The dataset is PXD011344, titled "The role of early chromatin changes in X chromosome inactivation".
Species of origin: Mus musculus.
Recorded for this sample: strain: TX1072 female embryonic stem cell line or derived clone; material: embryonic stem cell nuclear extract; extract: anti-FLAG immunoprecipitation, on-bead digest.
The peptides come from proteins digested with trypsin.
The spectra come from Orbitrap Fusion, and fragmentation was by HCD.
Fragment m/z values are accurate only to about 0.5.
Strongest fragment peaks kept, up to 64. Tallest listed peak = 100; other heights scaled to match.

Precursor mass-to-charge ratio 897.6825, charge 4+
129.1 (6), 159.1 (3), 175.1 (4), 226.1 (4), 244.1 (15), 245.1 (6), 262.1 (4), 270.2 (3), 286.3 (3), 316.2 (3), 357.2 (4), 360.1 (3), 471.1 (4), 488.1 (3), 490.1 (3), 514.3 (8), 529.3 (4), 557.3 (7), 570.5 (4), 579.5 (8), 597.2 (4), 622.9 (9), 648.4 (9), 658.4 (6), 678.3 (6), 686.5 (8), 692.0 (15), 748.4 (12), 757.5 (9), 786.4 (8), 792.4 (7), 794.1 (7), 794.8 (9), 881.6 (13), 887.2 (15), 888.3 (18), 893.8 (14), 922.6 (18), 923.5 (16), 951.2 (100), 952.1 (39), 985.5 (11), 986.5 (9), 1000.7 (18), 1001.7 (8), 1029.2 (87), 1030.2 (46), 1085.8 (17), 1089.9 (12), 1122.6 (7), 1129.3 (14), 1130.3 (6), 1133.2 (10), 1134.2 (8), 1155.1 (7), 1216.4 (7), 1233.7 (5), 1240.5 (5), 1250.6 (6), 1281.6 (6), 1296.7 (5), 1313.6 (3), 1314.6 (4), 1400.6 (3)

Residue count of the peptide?
Length: 36 residues.

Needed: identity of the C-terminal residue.
Lysine, symbol K.

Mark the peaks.
129.1: y1-H2O
175.1: a2
226.1: y2-H2O
244.1: y2
262.1: a3
357.2: y3
514.3: y9 2+
597.2: b6
622.9: b13 2+
686.5: y6
757.5: b16-H2O 2+
794.8: b17 2+
887.2: y16 2+ or b28 3+
922.6: y17 2+
951.2: y18 2+
1000.7: y19 2+
1029.2: y20 2+
1085.8: y21 2+
1129.3: y22 2+ or y34 3+
1313.6: b14-H2O
1400.6: b15-H2O

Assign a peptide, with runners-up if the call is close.
SDSHGLGSSLTDSSSLGVGASCRPSSQPIMSQNLPK
P(correct): 99%